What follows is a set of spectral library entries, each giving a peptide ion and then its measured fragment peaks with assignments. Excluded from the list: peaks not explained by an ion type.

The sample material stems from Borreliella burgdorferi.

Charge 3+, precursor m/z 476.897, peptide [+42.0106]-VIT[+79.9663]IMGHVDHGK
129.102 | 100.0 = y1-H2O
110.071 | 35.4 = imm. H
147.113 | 25.5 = y1
130.086 | 19.1 = y1-NH3
341.194 | 16.6 = y3
749.373 | 15.0 = y7
204.134 | 14.3 = y2
555.291 | 14.3 = y5
456.222 | 12.6 = y4
641.798 | 12.1 = b11²⁺
692.348 | 8.5 = y6
Estimated confidence: confident